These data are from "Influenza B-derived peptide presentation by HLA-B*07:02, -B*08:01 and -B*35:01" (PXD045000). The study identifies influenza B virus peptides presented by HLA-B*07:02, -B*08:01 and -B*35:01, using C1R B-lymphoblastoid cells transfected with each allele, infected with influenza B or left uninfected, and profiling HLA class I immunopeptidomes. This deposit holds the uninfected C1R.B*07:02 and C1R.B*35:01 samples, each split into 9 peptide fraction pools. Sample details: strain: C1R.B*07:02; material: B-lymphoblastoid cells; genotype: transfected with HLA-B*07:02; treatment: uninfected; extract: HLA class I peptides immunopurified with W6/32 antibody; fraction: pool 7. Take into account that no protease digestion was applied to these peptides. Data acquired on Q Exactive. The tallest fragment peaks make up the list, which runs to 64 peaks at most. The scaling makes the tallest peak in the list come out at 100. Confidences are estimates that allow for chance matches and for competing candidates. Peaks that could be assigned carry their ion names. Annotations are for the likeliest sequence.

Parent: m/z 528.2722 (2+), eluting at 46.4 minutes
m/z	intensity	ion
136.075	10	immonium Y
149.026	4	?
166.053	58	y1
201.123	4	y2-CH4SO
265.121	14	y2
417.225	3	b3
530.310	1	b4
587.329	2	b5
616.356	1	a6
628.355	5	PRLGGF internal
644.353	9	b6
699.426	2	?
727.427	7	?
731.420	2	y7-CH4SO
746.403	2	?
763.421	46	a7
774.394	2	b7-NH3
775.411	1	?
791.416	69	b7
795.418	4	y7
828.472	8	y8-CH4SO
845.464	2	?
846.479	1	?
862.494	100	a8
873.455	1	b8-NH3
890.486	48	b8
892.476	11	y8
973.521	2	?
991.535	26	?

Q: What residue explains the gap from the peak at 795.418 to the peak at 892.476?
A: Measured gap 97.058 versus residue mass 97.053: a match to proline (P).

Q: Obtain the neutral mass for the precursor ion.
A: 1054.530 Da = 2 × (m/z − 1.00728).

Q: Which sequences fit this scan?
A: YPRLGGFVM[Oxidation]
Assignment confidence: 99%